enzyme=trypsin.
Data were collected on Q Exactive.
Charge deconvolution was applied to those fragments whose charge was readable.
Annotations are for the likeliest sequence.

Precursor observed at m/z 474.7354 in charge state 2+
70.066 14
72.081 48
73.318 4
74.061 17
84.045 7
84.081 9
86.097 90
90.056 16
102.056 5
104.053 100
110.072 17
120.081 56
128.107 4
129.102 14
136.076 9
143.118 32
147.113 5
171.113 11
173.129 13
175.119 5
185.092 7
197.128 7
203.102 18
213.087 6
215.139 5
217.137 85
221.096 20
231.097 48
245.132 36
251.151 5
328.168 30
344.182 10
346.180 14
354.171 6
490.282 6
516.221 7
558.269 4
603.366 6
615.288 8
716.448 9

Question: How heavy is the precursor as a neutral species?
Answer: From (m/z − 1.00728) × 2 we get 947.456 Da.

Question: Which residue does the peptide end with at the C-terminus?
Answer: Alanine [A].

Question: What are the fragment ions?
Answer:
y1 +A: 90.056
y2 +M: 221.096
b2 +AV: 171.113
b6: 516.221
b7 +V: 615.288
a2: 143.118
internal LM-CO: 217.137
internal LM: 245.132
Imm-V: 72.081
Imm-L/I: 86.097
Imm-M: 104.053

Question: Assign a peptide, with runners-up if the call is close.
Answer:
1. AVGGAC[+57.0215]VLMA (99%)

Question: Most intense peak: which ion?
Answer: Assignment for m/z 104.053: Imm-M, i.e. the immonium ion of methionine.